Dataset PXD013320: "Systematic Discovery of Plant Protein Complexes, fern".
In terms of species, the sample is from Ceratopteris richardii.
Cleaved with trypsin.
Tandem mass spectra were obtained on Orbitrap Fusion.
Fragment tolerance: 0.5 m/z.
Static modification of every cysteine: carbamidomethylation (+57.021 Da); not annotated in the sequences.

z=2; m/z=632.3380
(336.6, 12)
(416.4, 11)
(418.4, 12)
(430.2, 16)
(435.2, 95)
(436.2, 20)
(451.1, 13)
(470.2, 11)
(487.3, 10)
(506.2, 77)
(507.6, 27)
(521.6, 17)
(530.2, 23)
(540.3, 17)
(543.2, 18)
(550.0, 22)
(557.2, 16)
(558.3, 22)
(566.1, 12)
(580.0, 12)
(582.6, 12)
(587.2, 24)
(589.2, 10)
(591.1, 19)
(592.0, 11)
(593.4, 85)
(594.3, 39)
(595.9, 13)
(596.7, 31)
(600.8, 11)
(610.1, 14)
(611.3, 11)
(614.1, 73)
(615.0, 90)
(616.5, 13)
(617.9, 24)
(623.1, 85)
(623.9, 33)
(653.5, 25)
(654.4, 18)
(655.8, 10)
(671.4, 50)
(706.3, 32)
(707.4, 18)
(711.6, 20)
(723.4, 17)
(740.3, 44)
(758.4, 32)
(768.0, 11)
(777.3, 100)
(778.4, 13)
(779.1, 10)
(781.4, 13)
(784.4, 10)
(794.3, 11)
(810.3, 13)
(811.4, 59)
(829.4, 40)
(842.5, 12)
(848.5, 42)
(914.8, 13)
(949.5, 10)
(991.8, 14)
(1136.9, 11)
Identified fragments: 435.2 -> y3 +PYR | 506.2 -> y4 +A | 593.4 -> y5 +S | 706.3 -> y6 +L | 777.3 -> y7 +A | 848.5 -> y8 +A | 949.5 -> y9 +T | 487.3 -> b5 | 558.3 -> b6 +A | 671.4 -> b7 +L | 758.4 -> b8 +S | 829.4 -> b9 +A | 470.2 -> b5-NH3 | 540.3 -> b6-H2O | 740.3 -> b8-H2O | 811.4 -> b9-H2O | 623.1 -> prec-H2O++ | 436.2 -> y3 M+1 | 594.3 -> y5 M+1 | 707.4 -> y6 M+1 | 778.4 -> y7 M+1
Candidate: VSQTAALSAPYR - 0.99
Molecular formula: C55H90N16O18
Precursor error: -0.4 ppm
Share of listed intensity explained: 53%
Bond coverage: 7 of 11
Source protein: TauD/TfdA-like domain-containing protein (KP509_20G003700, A0A8T2SE67)
Location: 2-13